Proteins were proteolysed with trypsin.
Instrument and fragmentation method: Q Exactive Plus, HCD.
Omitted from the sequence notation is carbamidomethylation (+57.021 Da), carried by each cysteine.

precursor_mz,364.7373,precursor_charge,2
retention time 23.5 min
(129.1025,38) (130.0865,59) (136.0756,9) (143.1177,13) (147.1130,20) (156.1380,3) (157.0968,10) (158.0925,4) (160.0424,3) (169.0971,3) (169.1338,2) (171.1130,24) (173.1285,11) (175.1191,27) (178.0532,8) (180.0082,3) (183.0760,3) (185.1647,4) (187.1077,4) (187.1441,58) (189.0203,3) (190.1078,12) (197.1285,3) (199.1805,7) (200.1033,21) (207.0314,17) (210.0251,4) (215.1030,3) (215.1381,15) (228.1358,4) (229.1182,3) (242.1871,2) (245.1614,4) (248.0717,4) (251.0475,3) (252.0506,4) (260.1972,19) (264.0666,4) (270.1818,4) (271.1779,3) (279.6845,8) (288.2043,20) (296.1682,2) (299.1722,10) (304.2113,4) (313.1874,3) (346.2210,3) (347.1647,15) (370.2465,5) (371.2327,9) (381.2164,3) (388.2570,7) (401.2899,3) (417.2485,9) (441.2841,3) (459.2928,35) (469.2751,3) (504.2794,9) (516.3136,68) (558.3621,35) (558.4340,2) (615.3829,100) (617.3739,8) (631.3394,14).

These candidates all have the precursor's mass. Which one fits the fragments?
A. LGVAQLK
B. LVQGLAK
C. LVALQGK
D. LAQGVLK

Answer: A

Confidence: 99%
Fragment matches:
* 129.10 = y1-H2O
* 130.09 = y1-NH3
* 143.12 = a2
* 147.11 = y1
* 157.10 = internal GV
* 171.11 = b2
* 200.10 = internal AQ
* 228.14 = internal GVA
* 242.19 = a3
* 260.20 = y2
* 270.18 = b3
* 279.68 = y5^2+
* 299.17 = internal VAQ
* 313.19 = internal AQL
* 370.25 = y3-H2O
* 371.23 = y3-NH3
* 388.26 = y3
* 441.28 = y4-H2O
* 459.29 = y4
* 469.28 = b5
* 558.36 = y5
* 615.38 = y6